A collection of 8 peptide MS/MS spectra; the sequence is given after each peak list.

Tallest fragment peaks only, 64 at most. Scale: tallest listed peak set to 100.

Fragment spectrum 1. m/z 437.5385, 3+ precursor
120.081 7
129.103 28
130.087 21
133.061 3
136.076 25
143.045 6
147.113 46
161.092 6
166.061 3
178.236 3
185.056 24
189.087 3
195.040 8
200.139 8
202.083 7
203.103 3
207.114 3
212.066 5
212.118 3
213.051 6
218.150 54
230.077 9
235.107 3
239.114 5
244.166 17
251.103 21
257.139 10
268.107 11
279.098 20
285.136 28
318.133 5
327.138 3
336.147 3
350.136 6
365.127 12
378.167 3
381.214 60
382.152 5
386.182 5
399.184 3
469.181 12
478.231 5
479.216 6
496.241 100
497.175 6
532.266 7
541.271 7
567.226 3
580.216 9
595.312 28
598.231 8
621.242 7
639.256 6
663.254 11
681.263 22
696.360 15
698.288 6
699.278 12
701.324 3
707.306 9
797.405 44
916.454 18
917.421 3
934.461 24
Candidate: DNFHTTVDYAK
Conf.: almost certain, 99%
Calculated mass: 1309.5939 Da | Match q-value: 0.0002 | Neutral mass: 1309.594 Da
Fragment assignments: 496.241 = y4 | 381.214 = y3 | 218.150 = y2 | 147.113 = y1 | 797.405 = y7 | 129.103 = y1-H2O | 595.312 = y5 | 285.136 = internal FH | 136.076 = imm. Y | 934.461 = y8 | 130.087 = y1-NH3 | 251.103 = internal DY-CO | 279.098 = internal DY | 916.454 = y8-H2O | 696.360 = y6 | 699.278 = b6-NH3 | 257.139 = internal FH-CO | 230.077 = b2 | 200.139 = y2-H2O | 598.231 = b5-NH3 | 541.271 = y9++ | 202.083 = a2 | 120.081 = imm. F | 532.266 = y9-H2O++ | 479.216 = y4-NH3 | 213.051 = b2-NH3 | 497.175 = b4-NH3 | 350.136 = internal DYA | 698.288 = b6-H2O | 239.114 = internal HT | 212.066 = b2-H2O | 386.182 = internal FHT | 478.231 = y4-H2O | 203.103 = internal TT | 378.167 = internal VDY | 207.114 = internal YA-CO | 399.184 = b7-H2O++ | 235.107 = internal YA

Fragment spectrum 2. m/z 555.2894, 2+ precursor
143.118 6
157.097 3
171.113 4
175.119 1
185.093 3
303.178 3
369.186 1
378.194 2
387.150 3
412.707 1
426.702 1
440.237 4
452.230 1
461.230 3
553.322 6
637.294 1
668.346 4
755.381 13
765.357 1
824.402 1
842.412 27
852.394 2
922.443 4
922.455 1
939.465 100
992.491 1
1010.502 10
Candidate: VAPSSDLHQR
Conf.: almost certain, 99%
Calculated mass: 1108.5625 Da | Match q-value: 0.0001 | Neutral mass: 1108.564 Da
Fragment assignments: 939.465 = y8 | 842.412 = y7 | 755.381 = y6 | 1010.502 = y9 | 553.322 = y4 | 143.118 = a2 | 171.113 = b2 | 440.237 = y3 | 922.443 = y8-NH3 | 668.346 = y5 | 185.093 = internal PS | 157.097 = internal PS-CO | 303.178 = y2 | 461.230 = y8-H2O++ | 387.150 = internal PSSD | 378.194 = y6++ | 369.186 = y6-H2O++ | 824.402 = y7-H2O | 992.491 = y9-H2O | 412.707 = y7-H2O++ | 175.119 = y1 | 637.294 = internal PSSDLH

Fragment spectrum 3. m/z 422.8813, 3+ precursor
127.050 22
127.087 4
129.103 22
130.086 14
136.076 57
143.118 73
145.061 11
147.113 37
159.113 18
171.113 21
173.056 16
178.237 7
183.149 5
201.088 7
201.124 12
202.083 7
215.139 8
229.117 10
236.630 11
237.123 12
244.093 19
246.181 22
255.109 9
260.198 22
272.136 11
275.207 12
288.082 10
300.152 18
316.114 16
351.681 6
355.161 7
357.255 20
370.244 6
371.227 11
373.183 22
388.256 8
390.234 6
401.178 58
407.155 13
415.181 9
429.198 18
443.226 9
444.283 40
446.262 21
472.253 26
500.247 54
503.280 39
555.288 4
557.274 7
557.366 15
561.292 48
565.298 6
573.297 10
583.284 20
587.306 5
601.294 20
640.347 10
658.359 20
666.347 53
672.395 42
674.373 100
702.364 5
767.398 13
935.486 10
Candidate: DREVTYDQLK
Conf.: almost certain, 99%
Calculated mass: 1265.6252 Da | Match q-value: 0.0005 | Neutral mass: 1265.622 Da
Fragment assignments: 401.178 = b3 | 136.076 = imm. Y | 500.247 = b4 | 666.347 = y5 | 503.280 = y4 | 147.113 = y1 | 472.253 = a4 | 129.103 = y1-H2O | 260.198 = y2 | 373.183 = a3 | 583.284 = b5-H2O | 601.294 = b5 | 130.086 = y1-NH3 | 767.398 = y6 | 407.155 = internal YDQ | 371.227 = y3-NH3 | 272.136 = b2 | 573.297 = a5 | 255.109 = b2-NH3 | 388.256 = y3 | 370.244 = y3-H2O

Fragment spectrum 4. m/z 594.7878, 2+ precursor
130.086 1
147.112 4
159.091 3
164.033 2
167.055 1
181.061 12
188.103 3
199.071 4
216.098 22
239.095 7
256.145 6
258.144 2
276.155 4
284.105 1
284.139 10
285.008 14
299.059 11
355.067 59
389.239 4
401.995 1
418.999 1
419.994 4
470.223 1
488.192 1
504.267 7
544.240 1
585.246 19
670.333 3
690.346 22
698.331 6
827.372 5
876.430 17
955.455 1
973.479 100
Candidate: SQPWWDIEK
Conf.: almost certain, 99%
Calculated mass: 1187.5611 Da | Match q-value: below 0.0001 | Neutral mass: 1187.561 Da
Fragment assignments: 973.479 = y7 | 690.346 = y5 | 216.098 = b2 | 585.246 = internal PWWD | 876.430 = y6 | 284.139 = internal PW | 504.267 = y4 | 256.145 = internal PW-CO | 698.331 = internal PWWDI | 827.372 = internal PWWDIE | 389.239 = y3 | 199.071 = b2-NH3 | 147.112 = y1 | 276.155 = y2 | 159.091 = imm. W | 188.103 = a2 | 258.144 = y2-H2O | 470.223 = internal PWW | 130.086 = y1-NH3 | 544.240 = internal WDIE | 488.192 = internal WWD

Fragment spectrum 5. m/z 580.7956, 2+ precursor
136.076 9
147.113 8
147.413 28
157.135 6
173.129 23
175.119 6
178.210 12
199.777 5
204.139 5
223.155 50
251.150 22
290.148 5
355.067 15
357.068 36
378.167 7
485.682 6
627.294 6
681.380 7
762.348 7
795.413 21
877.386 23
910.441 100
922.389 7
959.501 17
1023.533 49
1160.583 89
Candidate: HIDNFPVYR
Conf.: almost certain, 99%
Calculated mass: 1159.5774 Da | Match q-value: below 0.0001 | Neutral mass: 1159.577 Da
Fragment assignments: 910.441 = y7 | 1160.583 = precursor | 223.155 = a2 | 1023.533 = y8 | 251.150 = b2 | 795.413 = y6 | 136.076 = imm. Y | 681.380 = y5 | 627.294 = b5 | 175.119 = y1

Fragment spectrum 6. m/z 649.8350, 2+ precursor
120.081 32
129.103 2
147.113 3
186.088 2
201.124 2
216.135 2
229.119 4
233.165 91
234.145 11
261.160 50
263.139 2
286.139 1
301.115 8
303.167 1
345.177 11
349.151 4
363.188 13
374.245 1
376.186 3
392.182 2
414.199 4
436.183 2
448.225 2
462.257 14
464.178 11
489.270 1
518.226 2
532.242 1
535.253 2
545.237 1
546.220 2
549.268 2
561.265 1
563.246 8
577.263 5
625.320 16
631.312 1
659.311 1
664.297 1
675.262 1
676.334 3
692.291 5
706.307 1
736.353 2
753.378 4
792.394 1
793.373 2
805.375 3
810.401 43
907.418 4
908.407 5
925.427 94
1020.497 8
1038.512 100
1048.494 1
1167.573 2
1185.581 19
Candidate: LFIDGQYVESK
Conf.: almost certain, 99%
Calculated mass: 1297.6554 Da | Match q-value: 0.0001 | Neutral mass: 1297.655 Da
Fragment assignments: 1038.512 = y9 | 925.427 = y8 | 233.165 = a2 | 261.160 = b2 | 810.401 = y7 | 120.081 = imm. F | 1185.581 = y10 | 625.320 = y5 | 462.257 = y4 | 363.188 = y3 | 464.178 = internal DGQY | 234.145 = y2 | 345.177 = y3-H2O | 301.115 = internal DGQ | 1020.497 = y9-H2O | 908.407 = y8-NH3 | 349.151 = internal GQY | 229.119 = internal ID | 753.378 = y6 | 907.418 = y8-H2O | 414.199 = internal IDGQ | 376.186 = internal FID | 147.113 = y1 | 263.139 = internal YV | 201.124 = internal ID-CO | 736.353 = y6-NH3 | 186.088 = internal GQ | 793.373 = y7-NH3 | 392.182 = internal YVE | 216.135 = y2-H2O | 1167.573 = y10-H2O | 129.103 = y1-H2O | 489.270 = b4 | 374.245 = b3 | 286.139 = internal IDG | 1048.494 = b9-NH3 | 792.394 = y7-H2O

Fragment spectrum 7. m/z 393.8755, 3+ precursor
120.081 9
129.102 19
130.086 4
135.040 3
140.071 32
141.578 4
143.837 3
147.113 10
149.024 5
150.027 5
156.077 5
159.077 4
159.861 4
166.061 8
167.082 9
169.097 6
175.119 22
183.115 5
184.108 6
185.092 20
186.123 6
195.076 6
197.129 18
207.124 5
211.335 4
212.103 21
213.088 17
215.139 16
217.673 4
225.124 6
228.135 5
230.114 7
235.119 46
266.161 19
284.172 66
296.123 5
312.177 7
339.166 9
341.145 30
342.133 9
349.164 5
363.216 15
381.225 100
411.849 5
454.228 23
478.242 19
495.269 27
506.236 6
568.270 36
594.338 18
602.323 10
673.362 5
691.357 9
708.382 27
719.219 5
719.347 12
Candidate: QTELNVNPHK
Conf.: almost certain, 99%
Calculated mass: 1178.6044 Da | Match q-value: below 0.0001 | Neutral mass: 1178.605 Da
Fragment assignments: 381.225 = y3 | 284.172 = y2 | 235.119 = internal PH | 568.270 = b5-H2O | 341.145 = b3-H2O | 708.382 = y6 | 495.269 = y4 | 454.228 = b4-H2O | 212.103 = b2-H2O | 266.161 = y2-H2O | 129.102 = y1-H2O | 478.242 = y4-NH3 | 594.338 = y5 | 213.088 = b2-NH3 | 363.216 = y3-H2O | 147.113 = y1 | 691.357 = y6-NH3 | 342.133 = b3-NH3 | 230.114 = b2 | 228.135 = internal LN | 207.124 = internal PH-CO | 349.164 = internal NPH | 130.086 = y1-NH3

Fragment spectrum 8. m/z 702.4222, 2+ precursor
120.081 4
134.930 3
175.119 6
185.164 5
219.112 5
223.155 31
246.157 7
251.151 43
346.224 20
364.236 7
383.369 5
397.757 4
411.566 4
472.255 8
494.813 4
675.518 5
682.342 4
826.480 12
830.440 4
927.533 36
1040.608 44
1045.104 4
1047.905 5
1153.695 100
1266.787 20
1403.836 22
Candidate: HLLLTQLLPEAR
Conf.: almost certain, 99%
Calculated mass: 1402.8296 Da | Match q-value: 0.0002 | Neutral mass: 1402.830 Da
Fragment assignments: 1153.695 = y10 | 1040.608 = y9 | 251.151 = b2 | 927.533 = y8 | 223.155 = a2 | 1403.836 = precursor | 346.224 = b3-H2O | 1266.787 = y11 | 826.480 = y7 | 472.255 = y4 | 246.157 = y2 | 364.236 = b3 | 175.119 = y1

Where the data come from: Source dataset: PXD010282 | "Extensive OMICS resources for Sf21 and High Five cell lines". Organisms in this study: Spodoptera frugiperda and Trichoplusia ni. The protease used was trypsin. Fragment peaks have been charge-reduced to 1+ wherever their charge could be determined.